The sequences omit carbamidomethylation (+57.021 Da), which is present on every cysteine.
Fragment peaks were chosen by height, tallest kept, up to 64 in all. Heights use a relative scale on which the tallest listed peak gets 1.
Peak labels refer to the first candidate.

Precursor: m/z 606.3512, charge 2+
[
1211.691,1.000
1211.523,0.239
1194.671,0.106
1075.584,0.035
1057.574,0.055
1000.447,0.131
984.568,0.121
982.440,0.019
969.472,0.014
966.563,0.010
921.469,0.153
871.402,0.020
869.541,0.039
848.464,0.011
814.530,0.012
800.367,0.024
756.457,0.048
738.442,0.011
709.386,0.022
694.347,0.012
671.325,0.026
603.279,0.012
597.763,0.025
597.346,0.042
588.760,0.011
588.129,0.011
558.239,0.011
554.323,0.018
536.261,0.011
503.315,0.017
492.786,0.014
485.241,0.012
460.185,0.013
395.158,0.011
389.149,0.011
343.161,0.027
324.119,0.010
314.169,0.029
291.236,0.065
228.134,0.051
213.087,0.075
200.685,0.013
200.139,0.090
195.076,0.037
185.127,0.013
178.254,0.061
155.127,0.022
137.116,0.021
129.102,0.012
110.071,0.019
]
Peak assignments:
155.127  y1 +K[+8.0142]
291.236  y2 +K[+8.0142]
503.315  y4 +PD
756.457  y6 +SR[+10.0083]
869.541  y7 +I
984.568  y8 +D
492.786  y8^2
228.134  b2 +NL
343.161  b3 +D
709.386  b6 +ISR[+10.0083]
921.469  b8 +PD
1057.574  b9 +K[+8.0142]
137.116  y1-H2O
738.442  y6-H2O
966.563  y8-H2O
200.139  a2
597.346  precursor-H2O^2
1211.691  precursor
Proposed peptide: NLDISR[+10.0083]PDK[+8.0142]K[+8.0142]
Match confidence: 99%
Mods: a heavy SILAC label on R6, a heavy SILAC label on K9 and a heavy SILAC label on K10
Formula: C32[13C]18H88N8[15N]8O17
Calculated mass: 1210.6880 Da
Mass error: -0.1 ppm
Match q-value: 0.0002
Protein's organism: Homo sapiens
Order not fixed by the main ion series: N1-L2, S5-R6, P7-D8

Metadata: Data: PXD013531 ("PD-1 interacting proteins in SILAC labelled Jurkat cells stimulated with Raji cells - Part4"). Sample organism: Homo sapiens. Jurkat-PD-1-OST cells mixed with SILAC heavy (Lys8/Arg10) Raji cells plus SEE, lysed in n-dodecyl-β-maltoside, Strep-Tactin affinity purification, trypsin digestion; Orbitrap Fusion Lumos HCD data-dependent acquisition. The sample: strain: Jurkat T cells with heavy-labelled Raji B cells; material: PD-1-OST affinity-purified complexes from cell lysate; extract: Strep-Tactin affinity purification. Protease for the digest: trypsin. The instrument was Orbitrap Fusion Lumos. Processing: isotope clusters collapsed and converted to charge 1; other peaks left as measured.